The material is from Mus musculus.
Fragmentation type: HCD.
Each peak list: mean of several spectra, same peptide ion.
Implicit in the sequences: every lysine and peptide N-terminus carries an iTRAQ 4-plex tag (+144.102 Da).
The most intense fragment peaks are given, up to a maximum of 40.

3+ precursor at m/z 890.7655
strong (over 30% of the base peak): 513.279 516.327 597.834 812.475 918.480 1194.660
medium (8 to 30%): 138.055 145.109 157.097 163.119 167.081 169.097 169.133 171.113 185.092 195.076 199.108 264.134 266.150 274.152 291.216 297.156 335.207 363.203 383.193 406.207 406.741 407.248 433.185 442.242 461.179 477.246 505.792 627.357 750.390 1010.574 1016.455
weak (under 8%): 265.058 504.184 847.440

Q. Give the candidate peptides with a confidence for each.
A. EPAAPAS(ph)PAPS(ph)PVPSPTPAQPQK
Match confidence: secure
Runners-up: n/a

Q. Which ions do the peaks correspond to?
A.
516.327: y3
513.279: b4
812.475: y6
1194.660: y10
597.834: y10++
918.480: b9-H3PO4
406.741: y6++
274.152: b1
291.216: y1
167.081: internal PS-H2O
1010.574: y8
442.242: b3
750.390: b7-H3PO4
505.792: y8++
461.179: internal PS(ph)PV
297.156: internal PAQ
266.150: internal PAP
185.092: internal PS
627.357: y4-NH3
1016.455: b9
199.108: internal PT
383.193: internal PSPT
145.109: tag ion
407.248: y6++ iso1
157.097: internal PS-CO
171.113: internal PT-CO
169.097: internal PA
265.058: internal S(ph)P
847.440: b8-H3PO4
504.184: internal PAS(ph)PA

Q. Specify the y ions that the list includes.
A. y1, y3, y6, y8 and y10.

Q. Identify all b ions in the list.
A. b1, b3, b4 and b9.